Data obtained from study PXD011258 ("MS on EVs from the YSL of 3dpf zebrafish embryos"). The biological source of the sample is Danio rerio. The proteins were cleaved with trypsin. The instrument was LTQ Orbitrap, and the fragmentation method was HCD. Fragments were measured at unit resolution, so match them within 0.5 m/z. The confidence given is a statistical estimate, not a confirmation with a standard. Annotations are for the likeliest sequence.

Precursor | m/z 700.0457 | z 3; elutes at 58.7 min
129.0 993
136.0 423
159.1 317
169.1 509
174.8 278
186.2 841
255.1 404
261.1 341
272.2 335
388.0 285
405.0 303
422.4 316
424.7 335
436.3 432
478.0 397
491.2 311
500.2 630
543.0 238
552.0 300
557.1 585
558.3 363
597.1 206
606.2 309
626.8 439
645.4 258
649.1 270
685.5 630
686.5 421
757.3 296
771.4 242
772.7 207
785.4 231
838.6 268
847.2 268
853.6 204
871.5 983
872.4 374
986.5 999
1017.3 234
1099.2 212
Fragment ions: y2 = 272.2 | y5 = 685.5 | y8 = 986.5 | y14++ = 847.2 | y15+++ = 626.8 | b6 = 757.3 | b8++ = 500.2 | b13++ = 771.4 | b7++ or y7++ = 436.3 | b9++ or y4 = 557.1 | b11-H2O++ or b11-NH3++ = 649.1 | b7 or y7 = 871.5 | imm. Y = 136.0 | imm. W = 159.1
Call: GYK[Carbamidomethyl]HTLNQIDSVKVWPR, 35% / [Carbamidomethyl]-GYKHTLNQIDSVKVWPR, 25% / GYKH[Carbamidomethyl]TLNQIDSVKVWPR, 10%
Neutral mass: 2097.115 Da